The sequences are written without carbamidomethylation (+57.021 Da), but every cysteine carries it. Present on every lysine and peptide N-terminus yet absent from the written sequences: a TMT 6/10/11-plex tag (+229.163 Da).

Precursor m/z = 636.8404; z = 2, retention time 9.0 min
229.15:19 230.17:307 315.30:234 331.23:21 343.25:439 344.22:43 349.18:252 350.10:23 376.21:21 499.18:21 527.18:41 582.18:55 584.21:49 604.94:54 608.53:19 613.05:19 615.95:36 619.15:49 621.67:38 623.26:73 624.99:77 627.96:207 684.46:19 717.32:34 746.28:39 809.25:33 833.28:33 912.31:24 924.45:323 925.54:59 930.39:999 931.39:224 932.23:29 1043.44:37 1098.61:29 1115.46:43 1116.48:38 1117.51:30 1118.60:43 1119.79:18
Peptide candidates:
- LPSGPQDSSR, 0.99
Modified residues: only the fixed ones | Theoretical neutral mass: 1271.6673 Da | Explained intensity: 72% | Bond coverage: 6 of 9 | From protein: USP6 N-terminal-like protein (USP6NL, Q92738) | Organism: Homo sapiens | Neutral mass: 1271.666 Da | Order not fixed by the main ion series: P5-D7
Interpreted peaks: a1 = 315.30, y3-H2O = 331.23, b1 = 343.25, y3 = 349.18, y3 isotope = 350.10, b3 = 527.18, b4 = 584.21, prec-H2O++ = 627.96, y7 = 746.28, y8 = 833.28, y9-H2O = 912.31, b7 = 924.45, b7 isotope = 925.54, y9 = 930.39, y9 isotope = 931.39, b9 = 1098.61

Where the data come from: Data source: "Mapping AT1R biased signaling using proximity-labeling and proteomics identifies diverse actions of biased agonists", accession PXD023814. The sample was taken from Homo sapiens. Recorded for this sample: material: cells (streptavidin-enriched proximity-labeled proteins); genotype: doxycycline-inducible AT1R-APEX overexpression; extract: biotin-streptavidin enrichment; method: TMT multiplexed labeling, Orbitrap. The digest was prepared with trypsin. The fragments were produced by CID. The fragment scans are low resolution (about ±0.5 m/z).